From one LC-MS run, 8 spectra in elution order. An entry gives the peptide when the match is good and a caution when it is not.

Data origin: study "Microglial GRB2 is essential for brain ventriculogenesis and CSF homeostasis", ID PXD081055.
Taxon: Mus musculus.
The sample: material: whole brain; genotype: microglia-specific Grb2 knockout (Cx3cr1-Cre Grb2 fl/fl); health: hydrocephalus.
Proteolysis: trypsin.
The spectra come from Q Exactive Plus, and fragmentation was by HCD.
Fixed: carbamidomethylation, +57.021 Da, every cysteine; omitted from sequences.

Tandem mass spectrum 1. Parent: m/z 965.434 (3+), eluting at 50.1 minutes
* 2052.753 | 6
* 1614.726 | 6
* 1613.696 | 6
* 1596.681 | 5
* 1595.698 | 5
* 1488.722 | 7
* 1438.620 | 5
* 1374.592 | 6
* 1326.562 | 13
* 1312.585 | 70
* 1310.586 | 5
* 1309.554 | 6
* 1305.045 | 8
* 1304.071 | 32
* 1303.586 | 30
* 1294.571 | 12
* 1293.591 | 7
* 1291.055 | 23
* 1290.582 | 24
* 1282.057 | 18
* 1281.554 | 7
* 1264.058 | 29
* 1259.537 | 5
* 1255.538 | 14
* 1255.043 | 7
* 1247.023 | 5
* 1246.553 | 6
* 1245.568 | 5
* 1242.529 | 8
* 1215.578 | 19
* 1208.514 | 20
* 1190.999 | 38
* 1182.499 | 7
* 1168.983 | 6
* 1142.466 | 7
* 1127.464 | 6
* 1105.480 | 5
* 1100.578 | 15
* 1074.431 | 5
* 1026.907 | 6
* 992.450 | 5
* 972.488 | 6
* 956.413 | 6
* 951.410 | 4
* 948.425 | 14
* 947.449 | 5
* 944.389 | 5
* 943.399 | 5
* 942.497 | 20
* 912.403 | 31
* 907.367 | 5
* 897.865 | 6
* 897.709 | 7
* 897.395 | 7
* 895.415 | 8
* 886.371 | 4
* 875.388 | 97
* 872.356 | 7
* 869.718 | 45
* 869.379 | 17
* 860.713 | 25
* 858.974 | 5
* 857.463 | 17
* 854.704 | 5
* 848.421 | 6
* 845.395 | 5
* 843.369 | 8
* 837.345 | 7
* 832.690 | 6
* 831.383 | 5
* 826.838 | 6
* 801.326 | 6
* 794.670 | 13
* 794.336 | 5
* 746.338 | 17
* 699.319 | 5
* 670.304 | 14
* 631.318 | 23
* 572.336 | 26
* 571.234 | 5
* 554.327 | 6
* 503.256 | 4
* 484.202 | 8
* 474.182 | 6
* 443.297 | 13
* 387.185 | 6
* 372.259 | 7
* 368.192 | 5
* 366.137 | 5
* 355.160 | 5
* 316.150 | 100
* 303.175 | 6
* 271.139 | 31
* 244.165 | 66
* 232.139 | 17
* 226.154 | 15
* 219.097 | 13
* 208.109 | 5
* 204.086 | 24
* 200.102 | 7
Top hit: AAQPPTETAESSQAEEEKDAVDEAKPK with a calcium ion in place of two protons (+37.947 Da); the site is not settled
Reliability: low, 40%
Neutral mass: 2893.280 Da
Peak labels: 226.15 -> y2-H2O | 244.17 -> y2 | 271.14 -> b3 | 368.19 -> b4 | 372.26 -> y3 | 387.19 -> internal EEK | 443.30 -> y4 | 554.33 -> y5-H2O | 572.34 -> y5 | 857.46 -> y8 | 875.39 -> y24+++ | 897.40 -> y16-H2O++ | 972.49 -> y9 | 1100.58 -> y10 | 1255.04 -> y23-H2O++ | 1255.54 -> y23-NH3++ | 1264.06 -> y23++ | 1281.55 -> b13-NH3 | 1303.59 -> y24-H2O++ | 1304.07 -> y24-NH3++ | 1312.59 -> y24++ | 1374.59 -> b26++ | 1596.68 -> y14

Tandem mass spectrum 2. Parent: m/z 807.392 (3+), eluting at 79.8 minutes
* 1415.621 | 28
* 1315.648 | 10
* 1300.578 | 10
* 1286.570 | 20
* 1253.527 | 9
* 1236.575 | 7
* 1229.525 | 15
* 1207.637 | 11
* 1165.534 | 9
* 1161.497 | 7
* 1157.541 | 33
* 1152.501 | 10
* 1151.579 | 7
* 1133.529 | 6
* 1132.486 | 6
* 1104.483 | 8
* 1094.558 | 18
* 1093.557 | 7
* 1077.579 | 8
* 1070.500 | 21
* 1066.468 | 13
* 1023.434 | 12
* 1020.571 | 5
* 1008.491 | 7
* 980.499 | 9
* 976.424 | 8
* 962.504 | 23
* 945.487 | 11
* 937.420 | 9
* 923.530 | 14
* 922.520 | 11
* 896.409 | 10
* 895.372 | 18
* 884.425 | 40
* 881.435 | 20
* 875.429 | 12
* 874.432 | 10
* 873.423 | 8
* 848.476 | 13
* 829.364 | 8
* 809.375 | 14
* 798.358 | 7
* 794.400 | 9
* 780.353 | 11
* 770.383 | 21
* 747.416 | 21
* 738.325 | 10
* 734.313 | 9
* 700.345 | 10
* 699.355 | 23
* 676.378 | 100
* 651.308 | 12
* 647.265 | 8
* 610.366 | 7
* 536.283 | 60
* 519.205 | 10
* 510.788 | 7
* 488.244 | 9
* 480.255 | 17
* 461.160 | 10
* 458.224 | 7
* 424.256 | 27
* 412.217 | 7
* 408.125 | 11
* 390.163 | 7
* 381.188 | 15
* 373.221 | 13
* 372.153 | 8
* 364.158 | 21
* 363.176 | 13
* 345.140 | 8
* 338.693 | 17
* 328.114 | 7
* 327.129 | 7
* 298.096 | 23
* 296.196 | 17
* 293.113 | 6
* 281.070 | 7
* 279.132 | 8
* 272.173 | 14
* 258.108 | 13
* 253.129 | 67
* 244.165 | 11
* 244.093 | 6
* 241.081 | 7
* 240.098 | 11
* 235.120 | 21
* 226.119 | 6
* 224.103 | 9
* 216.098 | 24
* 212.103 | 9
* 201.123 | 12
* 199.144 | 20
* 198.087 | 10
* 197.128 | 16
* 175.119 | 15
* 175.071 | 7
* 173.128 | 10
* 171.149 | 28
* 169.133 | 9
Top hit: SSSQEQSLEQGPSLNTAPVVQPH
Reliability: very high, 99%
Calculated monoisotopic mass: 2419.1615 Da
From protein: Brefeldin A-inhibited guanine nucleotide-exchange protein 3 (Arfgef3, Q3UGY8)
Neutral mass: 2419.154 Da
Residues whose order the peaks leave open: S3-Q4, S7-E9, P12-L14, N15-T16, P18-V19, P22-H23
Peak labels: 175.07 -> b2 | 235.12 -> y2-H2O | 244.09 -> b3-H2O | 253.13 -> y2 | 296.20 -> internal PVV | 327.13 -> internal SQE-H2O | 338.69 -> y6++ | 345.14 -> internal SQE | 363.18 -> y3-H2O | 364.16 -> y3-NH3 | 372.15 -> b4-H2O | 381.19 -> y3 | 390.16 -> b4 | 412.22 -> internal PSLN | 424.26 -> internal PVVQ | 458.22 -> internal EQSL | 480.26 -> y4 | 519.21 -> b5 | 647.27 -> b6 | 676.38 -> y6 | 747.42 -> y7 | 829.36 -> b8-H2O | 945.49 -> y9-NH3 | 962.50 -> y9 | 976.42 -> b9 | 1104.48 -> b10 | 1161.50 -> b11

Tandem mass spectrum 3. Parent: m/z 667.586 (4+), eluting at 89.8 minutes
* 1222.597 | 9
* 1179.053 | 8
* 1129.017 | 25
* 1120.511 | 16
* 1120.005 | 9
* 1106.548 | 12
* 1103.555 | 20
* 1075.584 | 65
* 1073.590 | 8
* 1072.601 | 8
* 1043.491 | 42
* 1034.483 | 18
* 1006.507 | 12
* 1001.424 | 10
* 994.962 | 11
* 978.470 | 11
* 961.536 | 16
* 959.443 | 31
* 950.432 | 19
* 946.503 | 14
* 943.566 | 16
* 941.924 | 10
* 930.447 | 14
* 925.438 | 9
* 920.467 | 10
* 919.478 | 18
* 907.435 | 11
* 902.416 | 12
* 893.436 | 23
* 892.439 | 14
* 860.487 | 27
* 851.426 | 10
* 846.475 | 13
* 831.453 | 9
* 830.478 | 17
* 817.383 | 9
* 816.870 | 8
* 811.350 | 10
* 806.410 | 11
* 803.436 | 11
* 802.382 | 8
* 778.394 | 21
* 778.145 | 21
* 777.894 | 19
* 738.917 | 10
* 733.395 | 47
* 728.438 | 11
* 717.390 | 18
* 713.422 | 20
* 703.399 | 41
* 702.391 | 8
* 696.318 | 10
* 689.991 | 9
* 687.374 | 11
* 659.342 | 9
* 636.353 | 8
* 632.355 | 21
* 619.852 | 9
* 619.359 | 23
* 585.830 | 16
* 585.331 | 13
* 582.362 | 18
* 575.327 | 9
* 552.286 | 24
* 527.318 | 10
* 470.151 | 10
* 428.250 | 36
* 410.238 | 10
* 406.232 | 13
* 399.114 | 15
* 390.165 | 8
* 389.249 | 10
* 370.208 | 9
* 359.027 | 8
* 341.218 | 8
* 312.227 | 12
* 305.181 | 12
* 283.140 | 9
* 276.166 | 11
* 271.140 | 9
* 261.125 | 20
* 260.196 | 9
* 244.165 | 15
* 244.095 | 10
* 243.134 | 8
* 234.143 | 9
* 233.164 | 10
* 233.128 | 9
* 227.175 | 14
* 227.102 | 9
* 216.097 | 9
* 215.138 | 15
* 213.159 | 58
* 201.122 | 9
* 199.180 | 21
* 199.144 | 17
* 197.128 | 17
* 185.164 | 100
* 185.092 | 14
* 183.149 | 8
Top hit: not identified
Neutral mass: 2666.315 Da

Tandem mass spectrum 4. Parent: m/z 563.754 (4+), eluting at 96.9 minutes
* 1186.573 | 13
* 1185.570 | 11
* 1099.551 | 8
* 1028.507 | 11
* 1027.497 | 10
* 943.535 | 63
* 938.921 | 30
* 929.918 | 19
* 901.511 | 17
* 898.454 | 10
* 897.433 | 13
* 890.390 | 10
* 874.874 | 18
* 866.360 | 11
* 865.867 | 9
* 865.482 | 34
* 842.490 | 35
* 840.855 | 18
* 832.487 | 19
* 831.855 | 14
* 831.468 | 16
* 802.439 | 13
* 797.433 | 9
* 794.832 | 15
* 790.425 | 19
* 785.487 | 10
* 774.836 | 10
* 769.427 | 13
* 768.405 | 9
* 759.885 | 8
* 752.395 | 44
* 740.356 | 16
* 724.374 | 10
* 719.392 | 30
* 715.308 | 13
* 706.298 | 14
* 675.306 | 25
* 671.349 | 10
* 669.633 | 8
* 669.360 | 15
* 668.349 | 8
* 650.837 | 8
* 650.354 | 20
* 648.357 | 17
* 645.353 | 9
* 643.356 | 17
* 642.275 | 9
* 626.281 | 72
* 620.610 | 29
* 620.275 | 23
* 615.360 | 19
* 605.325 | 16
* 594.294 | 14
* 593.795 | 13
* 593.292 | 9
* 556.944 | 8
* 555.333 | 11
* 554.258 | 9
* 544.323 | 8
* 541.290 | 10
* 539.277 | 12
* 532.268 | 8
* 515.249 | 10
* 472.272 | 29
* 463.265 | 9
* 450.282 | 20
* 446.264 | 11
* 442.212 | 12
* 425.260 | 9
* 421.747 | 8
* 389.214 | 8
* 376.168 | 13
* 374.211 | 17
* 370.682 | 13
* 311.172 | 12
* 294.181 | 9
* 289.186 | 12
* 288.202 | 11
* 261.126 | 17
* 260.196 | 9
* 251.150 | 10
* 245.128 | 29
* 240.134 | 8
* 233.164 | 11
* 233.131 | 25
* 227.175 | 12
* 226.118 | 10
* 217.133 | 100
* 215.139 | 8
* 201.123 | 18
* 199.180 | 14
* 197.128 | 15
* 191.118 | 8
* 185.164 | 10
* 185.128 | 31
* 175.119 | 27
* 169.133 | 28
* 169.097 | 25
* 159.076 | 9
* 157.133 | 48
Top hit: MPFPVNHGASSEDSLLQDAAK + a calcium ion in place of two protons (+37.947 Da) (site open)
Reliability: low, 40%
Neutral mass: 2250.987 Da
Peak labels: 201.12 -> y2-NH3 | 289.19 -> y3 | 376.17 -> b3 | 515.25 -> y5-NH3 | 532.27 -> y5 | 554.26 -> b11-H2O++ | 626.28 -> y18+++ | 642.28 -> y12-H2O++ | 645.35 -> y6 | 675.31 -> y19+++ | 706.30 -> y14-H2O++ | 715.31 -> y14++ | 774.84 -> y15-H2O++ | 831.86 -> y16-H2O++ | 840.86 -> y16++ | 890.39 -> y17++ | 929.92 -> y18-H2O++ | 938.92 -> y18++

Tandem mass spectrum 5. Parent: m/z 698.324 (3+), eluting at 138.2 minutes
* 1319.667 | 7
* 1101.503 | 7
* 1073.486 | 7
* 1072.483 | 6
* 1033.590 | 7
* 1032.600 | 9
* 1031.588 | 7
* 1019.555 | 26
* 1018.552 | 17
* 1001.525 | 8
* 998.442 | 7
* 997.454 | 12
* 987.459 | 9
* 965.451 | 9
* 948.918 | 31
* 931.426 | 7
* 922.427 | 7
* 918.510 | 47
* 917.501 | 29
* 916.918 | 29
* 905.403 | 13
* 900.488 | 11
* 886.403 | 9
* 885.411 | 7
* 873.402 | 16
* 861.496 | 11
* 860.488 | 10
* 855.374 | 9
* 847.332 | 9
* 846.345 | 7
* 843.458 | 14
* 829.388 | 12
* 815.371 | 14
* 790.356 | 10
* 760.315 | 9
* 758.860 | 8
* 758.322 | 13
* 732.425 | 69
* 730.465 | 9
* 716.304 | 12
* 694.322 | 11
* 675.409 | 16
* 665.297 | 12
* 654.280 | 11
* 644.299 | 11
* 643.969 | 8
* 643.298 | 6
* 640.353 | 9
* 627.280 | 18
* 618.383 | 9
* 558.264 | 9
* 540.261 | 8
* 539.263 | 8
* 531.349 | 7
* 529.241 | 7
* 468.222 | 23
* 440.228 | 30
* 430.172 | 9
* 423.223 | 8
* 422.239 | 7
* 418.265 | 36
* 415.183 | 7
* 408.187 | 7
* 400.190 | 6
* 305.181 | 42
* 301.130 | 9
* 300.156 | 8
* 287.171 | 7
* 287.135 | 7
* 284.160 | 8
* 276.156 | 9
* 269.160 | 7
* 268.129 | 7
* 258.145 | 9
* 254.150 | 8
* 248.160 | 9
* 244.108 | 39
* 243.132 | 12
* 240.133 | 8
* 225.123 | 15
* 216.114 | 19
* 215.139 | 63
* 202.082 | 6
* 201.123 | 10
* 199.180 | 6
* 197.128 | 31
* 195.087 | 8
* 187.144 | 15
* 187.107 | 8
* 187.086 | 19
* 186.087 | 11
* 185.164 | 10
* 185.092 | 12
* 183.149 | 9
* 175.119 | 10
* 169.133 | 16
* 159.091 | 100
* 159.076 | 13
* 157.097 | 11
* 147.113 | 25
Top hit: VPSTETEALASNLMGM[Oxidation]FEK with a sodium ion in place of a proton (+21.982 Da) (unlocalised)
Reliability: low, 40%
Neutral mass: 2091.950 Da
Peak labels: 147.11 -> y1 | 169.13 -> a2 | 197.13 -> b2 | 258.15 -> y2-H2O | 276.16 -> y2 | 284.16 -> b3 | 423.22 -> y3 | 627.28 -> y5 | 665.30 -> y18+++ | 694.32 -> y6-CH4SO | 758.32 -> y6 | 790.36 -> y14++ | 873.40 -> y16-CH4SO++ | 905.40 -> y16++ | 916.92 -> y17-CH4SO++ | 948.92 -> y17++ | 965.45 -> y18-CH4SO++ | 997.45 -> y18++ | 1072.48 -> y9 | 1073.49 -> y9 iso1

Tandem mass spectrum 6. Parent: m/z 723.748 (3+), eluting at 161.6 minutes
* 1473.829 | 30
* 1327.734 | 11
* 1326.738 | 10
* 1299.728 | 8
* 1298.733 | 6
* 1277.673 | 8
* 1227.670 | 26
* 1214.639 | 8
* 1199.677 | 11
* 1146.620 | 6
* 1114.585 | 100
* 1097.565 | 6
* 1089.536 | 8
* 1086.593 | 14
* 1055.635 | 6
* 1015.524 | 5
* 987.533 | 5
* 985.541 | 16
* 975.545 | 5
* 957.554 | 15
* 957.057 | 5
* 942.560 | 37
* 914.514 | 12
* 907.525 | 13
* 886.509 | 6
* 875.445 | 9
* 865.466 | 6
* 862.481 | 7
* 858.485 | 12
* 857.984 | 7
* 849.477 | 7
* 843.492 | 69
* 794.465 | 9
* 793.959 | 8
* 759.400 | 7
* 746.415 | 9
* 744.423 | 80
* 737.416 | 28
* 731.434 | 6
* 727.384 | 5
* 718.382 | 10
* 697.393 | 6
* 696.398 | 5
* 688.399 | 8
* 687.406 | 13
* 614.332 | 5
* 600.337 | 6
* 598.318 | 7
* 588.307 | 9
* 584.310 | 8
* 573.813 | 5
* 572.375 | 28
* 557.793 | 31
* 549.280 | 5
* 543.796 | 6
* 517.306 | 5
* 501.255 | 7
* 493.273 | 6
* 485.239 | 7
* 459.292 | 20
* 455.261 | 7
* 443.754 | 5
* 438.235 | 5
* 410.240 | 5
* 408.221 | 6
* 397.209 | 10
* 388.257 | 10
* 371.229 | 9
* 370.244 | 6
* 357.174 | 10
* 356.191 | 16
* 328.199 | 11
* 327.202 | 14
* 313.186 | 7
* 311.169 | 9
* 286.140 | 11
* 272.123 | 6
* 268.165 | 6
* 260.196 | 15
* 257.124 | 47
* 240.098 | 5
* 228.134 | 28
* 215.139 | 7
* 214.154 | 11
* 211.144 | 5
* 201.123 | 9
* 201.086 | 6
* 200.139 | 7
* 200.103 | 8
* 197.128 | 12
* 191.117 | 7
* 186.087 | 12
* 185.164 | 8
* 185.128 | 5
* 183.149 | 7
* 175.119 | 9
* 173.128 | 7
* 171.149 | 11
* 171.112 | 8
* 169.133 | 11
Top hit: no peptide assigned
Neutral mass: 2168.222 Da

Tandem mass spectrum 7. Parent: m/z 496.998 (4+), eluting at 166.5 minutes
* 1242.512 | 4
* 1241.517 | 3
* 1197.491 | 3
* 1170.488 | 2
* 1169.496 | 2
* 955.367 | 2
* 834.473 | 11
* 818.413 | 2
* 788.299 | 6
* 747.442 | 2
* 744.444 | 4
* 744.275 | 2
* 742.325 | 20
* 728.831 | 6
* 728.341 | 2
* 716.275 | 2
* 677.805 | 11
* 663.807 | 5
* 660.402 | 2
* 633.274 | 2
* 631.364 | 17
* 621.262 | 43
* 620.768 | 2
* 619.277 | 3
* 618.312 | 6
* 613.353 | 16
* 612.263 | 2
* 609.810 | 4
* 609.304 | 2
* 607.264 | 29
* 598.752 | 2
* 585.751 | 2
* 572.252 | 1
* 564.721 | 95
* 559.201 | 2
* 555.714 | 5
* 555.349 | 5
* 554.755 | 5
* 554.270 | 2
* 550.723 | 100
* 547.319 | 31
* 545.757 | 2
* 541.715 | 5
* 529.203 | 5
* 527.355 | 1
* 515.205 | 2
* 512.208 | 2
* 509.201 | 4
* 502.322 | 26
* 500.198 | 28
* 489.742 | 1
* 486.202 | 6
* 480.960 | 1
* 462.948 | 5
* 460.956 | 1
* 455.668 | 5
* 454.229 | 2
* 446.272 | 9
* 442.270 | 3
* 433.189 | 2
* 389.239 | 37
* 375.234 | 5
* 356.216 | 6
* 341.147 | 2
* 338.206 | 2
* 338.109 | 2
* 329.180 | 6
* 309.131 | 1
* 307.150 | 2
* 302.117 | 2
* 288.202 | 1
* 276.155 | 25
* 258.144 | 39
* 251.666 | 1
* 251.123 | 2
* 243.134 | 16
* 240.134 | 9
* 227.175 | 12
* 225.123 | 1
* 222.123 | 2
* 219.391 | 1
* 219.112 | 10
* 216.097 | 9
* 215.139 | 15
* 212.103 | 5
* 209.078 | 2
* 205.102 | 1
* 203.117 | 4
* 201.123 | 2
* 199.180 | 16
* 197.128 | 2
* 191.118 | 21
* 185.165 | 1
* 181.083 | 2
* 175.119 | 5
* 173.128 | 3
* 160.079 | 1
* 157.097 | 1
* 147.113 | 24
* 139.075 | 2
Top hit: AFMTADLPNELIELLEK with a potassium ion in place of a proton (+37.956 Da); the site is not settled
Reliability: high, 90%
Neutral mass: 1983.963 Da
Peak labels: 147.11 -> y1 | 191.12 -> a2 | 219.11 -> b2 | 251.67 -> y4++ | 258.14 -> y2-H2O | 276.16 -> y2 | 338.11 -> internal AD[Cation:K]L | 338.21 -> internal ELI-H2O | 341.15 -> internal PNE | 356.22 -> internal ELI | 389.24 -> y3 | 433.19 -> b4-H2O | 454.23 -> internal LPNE | 502.32 -> y4 | 613.35 -> y5-H2O | 631.36 -> y5 | 744.44 -> y6 | 788.30 -> b7 | 818.41 -> y14++ | 1241.52 -> b11

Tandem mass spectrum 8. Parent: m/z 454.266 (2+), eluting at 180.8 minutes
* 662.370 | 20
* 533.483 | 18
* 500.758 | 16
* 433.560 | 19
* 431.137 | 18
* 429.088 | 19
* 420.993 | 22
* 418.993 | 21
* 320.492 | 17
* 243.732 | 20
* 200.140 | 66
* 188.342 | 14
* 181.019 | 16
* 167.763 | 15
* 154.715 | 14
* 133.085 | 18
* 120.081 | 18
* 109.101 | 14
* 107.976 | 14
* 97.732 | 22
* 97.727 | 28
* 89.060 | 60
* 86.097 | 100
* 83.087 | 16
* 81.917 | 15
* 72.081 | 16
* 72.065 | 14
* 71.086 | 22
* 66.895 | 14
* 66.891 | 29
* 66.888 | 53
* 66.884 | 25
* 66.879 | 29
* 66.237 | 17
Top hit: unknown
Neutral mass: 906.517 Da